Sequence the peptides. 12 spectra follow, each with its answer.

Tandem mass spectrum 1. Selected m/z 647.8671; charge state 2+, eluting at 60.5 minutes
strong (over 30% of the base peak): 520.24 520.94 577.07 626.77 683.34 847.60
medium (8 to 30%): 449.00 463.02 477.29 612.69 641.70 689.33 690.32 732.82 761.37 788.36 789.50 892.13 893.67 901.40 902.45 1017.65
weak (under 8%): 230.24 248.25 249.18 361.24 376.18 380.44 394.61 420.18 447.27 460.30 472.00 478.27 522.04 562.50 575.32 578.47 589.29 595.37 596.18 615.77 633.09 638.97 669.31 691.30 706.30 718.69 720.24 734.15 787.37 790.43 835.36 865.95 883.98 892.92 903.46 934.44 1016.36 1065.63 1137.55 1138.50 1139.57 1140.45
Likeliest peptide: [+229.1629]-MVEMQAK[+229.1629] 0.90
Cleavages seen: 6 of 6 | Taxon: Mus musculus | Stretches of unproven order: none
Fragment annotation: 376.18: y1, 447.27: y2, 575.32: y3, 706.30: y4, 835.36: y5, 934.44: y6, 361.24: b1, 460.30: b2, 589.29: b3, 720.24: b4, 689.33: y4-NH3, 901.40: b6-H2O, 902.45: b6-NH3, 638.97: p-H2O^2, 690.32: y4-NH3 M+1, 903.46: b6-NH3 M+1

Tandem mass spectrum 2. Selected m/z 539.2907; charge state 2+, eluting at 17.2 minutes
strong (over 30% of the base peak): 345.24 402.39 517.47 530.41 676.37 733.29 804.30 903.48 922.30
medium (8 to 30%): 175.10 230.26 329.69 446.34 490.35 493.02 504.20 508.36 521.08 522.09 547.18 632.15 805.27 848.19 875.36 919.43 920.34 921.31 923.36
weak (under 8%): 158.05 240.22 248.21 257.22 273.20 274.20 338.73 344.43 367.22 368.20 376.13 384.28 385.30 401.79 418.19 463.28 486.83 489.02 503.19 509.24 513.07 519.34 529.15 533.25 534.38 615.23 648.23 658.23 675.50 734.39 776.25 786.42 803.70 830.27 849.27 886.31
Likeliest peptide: [+229.1629]-DTTEQVR 0.99
Cleavages seen: 6 of 6 | Taxon: Mus musculus | Stretches of unproven order: none
Fragment annotation: 175.10: y1, 402.39: y3, 632.15: y5, 733.29: y6, 367.22: y6^2, 345.24: b1, 446.34: b2, 547.18: b3, 676.37: b4, 804.30: b5, 903.48: b6, 158.05: y1-NH3, 384.28: y3-H2O, 615.23: y5-NH3, 529.15: b3-H2O, 658.23: b4-H2O, 786.42: b5-H2O, 418.19: a2, 519.34: a3, 530.41: p-H2O^2, 734.39: y6 M+1, 805.27: b5 M+1

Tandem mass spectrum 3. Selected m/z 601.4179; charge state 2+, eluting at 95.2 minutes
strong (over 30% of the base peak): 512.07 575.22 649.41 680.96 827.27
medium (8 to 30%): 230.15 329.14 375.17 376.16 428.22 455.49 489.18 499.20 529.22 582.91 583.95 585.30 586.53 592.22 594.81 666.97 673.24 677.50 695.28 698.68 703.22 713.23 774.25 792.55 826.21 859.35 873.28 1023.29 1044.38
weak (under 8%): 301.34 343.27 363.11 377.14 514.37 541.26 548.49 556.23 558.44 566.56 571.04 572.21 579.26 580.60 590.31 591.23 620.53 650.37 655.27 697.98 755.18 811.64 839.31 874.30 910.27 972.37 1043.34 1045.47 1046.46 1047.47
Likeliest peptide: [+229.1629]-VVATLLK[+229.1629] 0.85
Cleavages seen: 5 of 6 | Taxon: Mus musculus | Stretches of unproven order: T4-L5
Fragment annotation: 376.16: y1, 489.18: y2, 703.22: y4, 774.25: y5, 873.28: y6, 329.14: b1, 428.22: b2, 499.20: b3, 713.23: b5, 826.21: b6, 585.30: y3-NH3, 695.28: b5-H2O, 592.22: p-H2O^2, 377.14: y1 M+1, 874.30: y6 M+1

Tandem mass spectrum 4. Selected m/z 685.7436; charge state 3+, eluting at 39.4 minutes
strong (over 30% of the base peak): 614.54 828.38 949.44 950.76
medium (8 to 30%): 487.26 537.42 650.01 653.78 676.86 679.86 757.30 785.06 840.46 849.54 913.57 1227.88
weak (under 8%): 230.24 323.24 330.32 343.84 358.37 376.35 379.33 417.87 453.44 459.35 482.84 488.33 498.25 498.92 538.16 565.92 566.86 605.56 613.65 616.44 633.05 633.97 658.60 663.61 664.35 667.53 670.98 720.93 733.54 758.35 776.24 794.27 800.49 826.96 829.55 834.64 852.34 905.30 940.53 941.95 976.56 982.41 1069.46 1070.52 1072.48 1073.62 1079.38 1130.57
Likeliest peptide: [+229.1629]-QEQAAAPGPAATK[+229.1629]K[+229.1629] 0.99
Cleavages seen: 12 of 13 | Taxon: Mus musculus | Stretches of unproven order: none
Fragment annotation: 376.35: y1, 733.54: y2, 834.64: y3, 417.87: y3^2, 453.44: y4^2, 1073.62: y6, 537.42: y6^2, 1130.57: y7, 565.92: y7^2, 1227.88: y8, 614.54: y8^2, 650.01: y9^2, 720.93: y11^2, 785.06: y12^2, 849.54: y13^2, 487.26: b2, 757.30: b5, 828.38: b6, 982.41: b8, 1079.38: b9, 676.86: y10-NH3^2 or y10-H2O^2, 840.46: b13^2 or y13-H2O^2, 679.86: p-H2O^3, 488.33: b2 M+1, 758.35: b5 M+1, 829.55: b6 M+1

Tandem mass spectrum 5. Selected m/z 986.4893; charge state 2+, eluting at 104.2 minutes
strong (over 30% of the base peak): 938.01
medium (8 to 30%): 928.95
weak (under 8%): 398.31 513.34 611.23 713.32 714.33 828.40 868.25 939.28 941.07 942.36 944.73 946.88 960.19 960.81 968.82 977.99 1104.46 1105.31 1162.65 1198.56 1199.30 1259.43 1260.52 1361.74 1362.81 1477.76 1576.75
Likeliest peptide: [+229.1629]-S[+79.9663]VDSGIYLDSSYK[+229.1629] 0.90
Cleavages seen: 4 of 12 | Taxon: Mus musculus | Stretches of unproven order: S1-D3, S4-I6, Y7-L8, S10-K13
Fragment annotation: 713.32: y4, 828.40: y5, 611.23: b3, 868.25: b6, 1259.43: b9, 398.31: b2-H3PO4, 513.34: b3-H3PO4, 714.33: y4 M+1

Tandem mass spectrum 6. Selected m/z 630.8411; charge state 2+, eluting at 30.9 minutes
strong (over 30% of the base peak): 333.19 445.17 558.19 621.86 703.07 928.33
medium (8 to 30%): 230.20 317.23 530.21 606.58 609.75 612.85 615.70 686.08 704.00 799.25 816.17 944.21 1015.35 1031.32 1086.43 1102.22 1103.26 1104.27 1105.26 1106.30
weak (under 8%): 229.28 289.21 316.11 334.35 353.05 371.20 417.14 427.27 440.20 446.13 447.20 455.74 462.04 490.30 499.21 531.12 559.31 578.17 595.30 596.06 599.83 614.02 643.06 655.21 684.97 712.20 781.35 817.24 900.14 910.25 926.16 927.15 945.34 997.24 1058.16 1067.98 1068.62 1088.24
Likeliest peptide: [+229.1629]-SQLPGSESAR 0.99
Cleavages seen: 9 of 9 | Taxon: Mus musculus | Stretches of unproven order: none
Fragment annotation: 333.19: y3, 462.04: y4, 703.07: y7, 816.17: y8, 944.21: y9, 317.23: b1, 445.17: b2, 558.19: b3, 655.21: b4, 712.20: b5, 799.25: b6, 928.33: b7, 1015.35: b8, 1086.43: b9, 316.11: y3-NH3, 686.08: y7-NH3, 427.27: b2-H2O, 781.35: b6-H2O, 910.25: b7-H2O, 997.24: b8-H2O, 289.21: a1, 417.14: a2, 530.21: a3, 621.86: p-H2O^2, 446.13: b2 M+1, 559.31: b3 M+1, 704.00: y7 M+1, 817.24: y8 M+1, 945.34: y9 M+1

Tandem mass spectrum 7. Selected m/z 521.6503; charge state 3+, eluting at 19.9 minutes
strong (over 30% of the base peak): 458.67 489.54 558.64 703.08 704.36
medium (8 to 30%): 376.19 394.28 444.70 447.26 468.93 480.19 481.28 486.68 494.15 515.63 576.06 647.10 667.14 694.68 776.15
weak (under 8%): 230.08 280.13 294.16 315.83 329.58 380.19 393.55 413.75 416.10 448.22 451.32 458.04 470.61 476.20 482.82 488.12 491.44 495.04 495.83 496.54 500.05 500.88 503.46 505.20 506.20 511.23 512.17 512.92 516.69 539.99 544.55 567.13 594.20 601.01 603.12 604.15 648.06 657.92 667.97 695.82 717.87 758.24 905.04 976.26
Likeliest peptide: [+229.1629]-K[+229.1629]AEEAEAK[+229.1629] 0.99
Cleavages seen: 6 of 7 | Taxon: Mus musculus | Stretches of unproven order: A2-E3
Fragment annotation: 376.19: y1, 447.26: y2, 576.06: y3, 647.10: y4, 776.15: y5, 976.26: y7, 394.28: b3^2, 458.67: b4^2, 494.15: b5^2, 558.64: b6^2, 594.20: b7^2, 444.70: y6-NH3^2 or y6-H2O^2, 480.19: y7-NH3^2 or y7-H2O^2, 515.63: p-H2O^3, 448.22: y2 M+1, 648.06: y4 M+1

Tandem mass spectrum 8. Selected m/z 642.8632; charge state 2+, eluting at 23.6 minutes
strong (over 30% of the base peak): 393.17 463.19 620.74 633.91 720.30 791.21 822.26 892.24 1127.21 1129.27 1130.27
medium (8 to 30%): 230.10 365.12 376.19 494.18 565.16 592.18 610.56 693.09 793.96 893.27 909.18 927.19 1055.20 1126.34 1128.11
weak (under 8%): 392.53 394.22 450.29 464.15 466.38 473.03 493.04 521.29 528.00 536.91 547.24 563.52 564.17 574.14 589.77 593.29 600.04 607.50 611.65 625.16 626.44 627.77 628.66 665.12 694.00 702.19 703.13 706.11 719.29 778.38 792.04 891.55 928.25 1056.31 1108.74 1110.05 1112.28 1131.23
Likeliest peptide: [+229.1629]-YTAQESK[+229.1629] 0.99
Cleavages seen: 6 of 6 | Taxon: Mus musculus | Stretches of unproven order: none
Fragment annotation: 376.19: y1, 463.19: y2, 592.18: y3, 720.30: y4, 791.21: y5, 892.24: y6, 393.17: b1, 494.18: b2, 565.16: b3, 693.09: b4, 822.26: b5, 909.18: b6, 574.14: y3-H2O, 702.19: y4-H2O, 547.24: b3-H2O, 365.12: a1, 633.91: p-H2O^2, 394.22: b1 M+1, 464.15: y2 M+1, 593.29: y3 M+1, 694.00: b4 M+1, 792.04: y5 M+1, 893.27: y6 M+1

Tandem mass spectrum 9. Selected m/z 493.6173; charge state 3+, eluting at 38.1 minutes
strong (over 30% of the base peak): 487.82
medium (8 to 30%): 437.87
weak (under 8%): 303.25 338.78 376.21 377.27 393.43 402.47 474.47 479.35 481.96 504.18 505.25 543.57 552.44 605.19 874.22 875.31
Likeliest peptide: [+229.1629]-WGASTAATQK[+229.1629] 0.90
Cleavages seen: 4 of 9 | Taxon: Mus musculus | Stretches of unproven order: W1-A6
Fragment annotation: 376.21: y1, 504.18: y2, 605.19: y3, 303.25: y3^2, 402.47: b6^2, 437.87: b7^2, 552.44: b9^2, 479.35: b8-H2O^2, 487.82: p-H2O^3, 377.27: y1 M+1, 505.25: y2 M+1

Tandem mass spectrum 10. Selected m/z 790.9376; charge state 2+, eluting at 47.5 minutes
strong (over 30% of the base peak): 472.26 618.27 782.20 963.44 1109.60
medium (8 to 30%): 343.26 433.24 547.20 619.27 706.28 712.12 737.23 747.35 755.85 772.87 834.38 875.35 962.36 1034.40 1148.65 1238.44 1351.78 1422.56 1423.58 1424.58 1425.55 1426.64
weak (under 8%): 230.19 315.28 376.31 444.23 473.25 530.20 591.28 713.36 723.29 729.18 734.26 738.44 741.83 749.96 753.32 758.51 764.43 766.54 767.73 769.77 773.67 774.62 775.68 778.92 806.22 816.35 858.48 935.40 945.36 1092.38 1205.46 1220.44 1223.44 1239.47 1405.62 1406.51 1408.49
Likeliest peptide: [+229.1629]-LEFSQEANGK[+229.1629] 0.99
Cleavages seen: 9 of 9 | Taxon: Mus musculus | Stretches of unproven order: none
Fragment annotation: 376.31: y1, 433.24: y2, 547.20: y3, 618.27: y4, 747.35: y5, 875.35: y6, 962.36: y7, 1109.60: y8, 1238.44: y9, 343.26: b1, 472.26: b2, 706.28: b4, 834.38: b5, 963.44: b6, 1034.40: b7, 1148.65: b8, 1205.46: b9, 530.20: y3-NH3, 858.48: y6-NH3, 1220.44: y9-H2O, 816.35: b5-H2O, 315.28: a1, 444.23: a2, 591.28: a3, 935.40: a6, 782.20: p-H2O^2, 473.25: b2 M+1, 1239.47: y9 M+1

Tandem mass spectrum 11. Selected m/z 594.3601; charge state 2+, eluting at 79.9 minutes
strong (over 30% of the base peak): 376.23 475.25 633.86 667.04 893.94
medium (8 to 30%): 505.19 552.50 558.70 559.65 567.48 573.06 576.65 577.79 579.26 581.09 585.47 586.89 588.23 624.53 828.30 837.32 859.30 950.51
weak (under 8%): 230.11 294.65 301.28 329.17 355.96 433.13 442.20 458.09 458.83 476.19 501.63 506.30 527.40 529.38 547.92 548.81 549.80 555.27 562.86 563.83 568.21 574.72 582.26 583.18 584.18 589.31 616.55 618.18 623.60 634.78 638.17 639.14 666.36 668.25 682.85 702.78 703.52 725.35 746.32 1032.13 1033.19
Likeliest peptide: [+229.1629]-VLLLC[+57.0215]NAR 0.90
Cleavages seen: 4 of 7 | Taxon: Mus musculus | Stretches of unproven order: L4-C5, N6-R8
Fragment annotation: 746.32: y6, 859.30: y7, 329.17: b1, 442.20: b2, 555.27: b3, 828.30: b5, 585.47: p-H2O^2

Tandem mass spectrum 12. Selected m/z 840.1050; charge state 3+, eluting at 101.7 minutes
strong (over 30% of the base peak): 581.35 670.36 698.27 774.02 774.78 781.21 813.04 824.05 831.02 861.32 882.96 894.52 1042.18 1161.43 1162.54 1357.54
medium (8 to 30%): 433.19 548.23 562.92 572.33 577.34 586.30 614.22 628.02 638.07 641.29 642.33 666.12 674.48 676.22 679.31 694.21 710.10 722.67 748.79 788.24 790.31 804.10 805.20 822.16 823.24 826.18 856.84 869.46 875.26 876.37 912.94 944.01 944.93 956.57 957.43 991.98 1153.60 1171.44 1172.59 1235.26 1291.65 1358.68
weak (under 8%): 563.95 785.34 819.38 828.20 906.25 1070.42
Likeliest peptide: [+229.1629]-ILGTPTEETWPGILSNEEFR 0.90
Cleavages seen: 7 of 19 | Taxon: Mus musculus | Stretches of unproven order: I1-T4, P5-E8, P11-I13, N16-R20
Fragment annotation: 694.21: y5, 781.21: y6, 894.52: y7, 1161.43: y10, 581.35: y10^2, 674.48: y11^2, 614.22: b4, 1070.42: b8, 1171.44: b9, 1357.54: b10, 679.31: b10^2, 813.04: b13^2, 869.46: b14^2, 912.94: b15^2, 433.19: y3-H2O, 676.22: y5-H2O, 572.33: y10-H2O^2, 944.01: y16-H2O^2, 1153.60: b9-H2O, 670.36: b10-H2O^2, 586.30: a4 or b9^2, 1162.54: y10 M+1, 1358.68: b10 M+1

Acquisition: The sample was obtained from Mus musculus. The protease used was trypsin. Dissociation method: CID. Fragment masses are of low resolution, good to about 0.5 m/z.